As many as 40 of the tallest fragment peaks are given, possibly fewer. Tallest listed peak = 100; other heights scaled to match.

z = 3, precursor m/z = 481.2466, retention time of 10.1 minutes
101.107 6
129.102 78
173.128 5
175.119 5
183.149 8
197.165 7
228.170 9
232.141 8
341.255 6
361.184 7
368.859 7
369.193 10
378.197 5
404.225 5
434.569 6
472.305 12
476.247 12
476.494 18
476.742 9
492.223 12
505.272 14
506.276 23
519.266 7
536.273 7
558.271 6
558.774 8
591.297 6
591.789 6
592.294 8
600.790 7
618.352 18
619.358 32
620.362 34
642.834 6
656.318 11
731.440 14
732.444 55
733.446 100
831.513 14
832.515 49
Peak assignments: 618.35 y5, 656.32 y12-NH3++, 592.29 y11-H2O++ M+1, 600.79 y11++, 519.27 y4, 536.27 y10++, 591.79 y11-H2O++, 175.12 y1, 378.20 y6++
Best match: LQEGTTGHVVC(+71.04)AR 40%
Observed mass: 1440.718 Da

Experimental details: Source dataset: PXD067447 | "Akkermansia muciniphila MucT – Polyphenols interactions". Sample species: Akkermansia muciniphila ATCC BAA-835. Experimental condition: strain: MucT (ATCC BAA-835); material: cells; medium: basal medium; treatment: vehicle control; time: 12 h. Protease used: trypsin. Recorded with HCD fragmentation (instrument: Orbitrap Exploris 480).